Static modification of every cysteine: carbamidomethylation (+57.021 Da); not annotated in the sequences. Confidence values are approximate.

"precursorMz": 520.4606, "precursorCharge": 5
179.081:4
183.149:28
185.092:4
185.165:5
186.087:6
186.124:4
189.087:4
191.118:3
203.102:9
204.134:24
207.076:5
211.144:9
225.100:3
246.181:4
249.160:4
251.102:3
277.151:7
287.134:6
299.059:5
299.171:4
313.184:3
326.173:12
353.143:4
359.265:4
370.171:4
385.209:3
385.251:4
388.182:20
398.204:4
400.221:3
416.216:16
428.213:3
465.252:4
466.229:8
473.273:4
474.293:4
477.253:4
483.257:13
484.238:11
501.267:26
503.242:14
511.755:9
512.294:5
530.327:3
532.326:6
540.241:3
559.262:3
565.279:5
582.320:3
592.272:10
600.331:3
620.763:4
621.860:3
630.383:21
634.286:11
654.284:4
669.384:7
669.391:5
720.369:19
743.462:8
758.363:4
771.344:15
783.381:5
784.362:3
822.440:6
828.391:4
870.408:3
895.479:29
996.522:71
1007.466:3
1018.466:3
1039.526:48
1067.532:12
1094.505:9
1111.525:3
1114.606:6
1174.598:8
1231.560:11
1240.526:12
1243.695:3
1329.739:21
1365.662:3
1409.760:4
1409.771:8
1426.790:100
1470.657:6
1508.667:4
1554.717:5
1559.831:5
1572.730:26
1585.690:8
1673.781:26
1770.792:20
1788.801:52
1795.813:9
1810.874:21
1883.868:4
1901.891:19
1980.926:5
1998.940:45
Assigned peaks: 204.134 is y2; 416.216 is y4; 503.242 is y5; 634.286 is y6; 771.344 is y7; 870.408 is y8; 1007.466 is y9; 1094.505 is y10; 1231.560 is y11; 758.363 is y14++; 1572.730 is y15; 1673.781 is y16; 1788.801 is y17; 1901.891 is y18; 1998.940 is y19; 203.102 is b2; 388.182 is b4; 501.267 is b5; 600.331 is b6; 186.124 is y2-H2O; 398.204 is y4-H2O; 1554.717 is y15-H2O; 828.391 is y16-H2O++; 1770.792 is y17-H2O; 1883.868 is y18-H2O; 1980.926 is y19-H2O; 185.092 is b2-H2O; 370.171 is b4-H2O; 483.257 is b5-H2O; 484.238 is b5-NH3; 582.320 is b6-H2O; 1039.526 is b20-H2O++; 473.273 is a5; 183.149 is int PL-CO; 186.087 is int GQ; 211.144 is int PL; 225.100 is int HS; 287.134 is int TGQ; 299.171 is int GQL; 326.173 is int PLD; 400.221 is int TGQL
First choice: TTGQLVPLDTGGNLHSHVHMSPDGK (confidence 0.99)
Molecular formula: C110H176N34O37S | Theoretical neutral mass: 2597.2656 Da | Intensity explained: 49% | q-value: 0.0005 | Protein's organism: Nematostella vectensis | Neutral mass: 2597.267 Da | Residues whose order the peaks leave open: G3-Q4, G12-L14, P22-D23, G24-K25

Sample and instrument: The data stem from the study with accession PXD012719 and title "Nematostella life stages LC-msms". Source species: Nematostella vectensis. The sample was digested using trypsin. Acquired on Q Exactive. Fragment m/z values are singly charged equivalents where a charge could be assigned, and as recorded otherwise.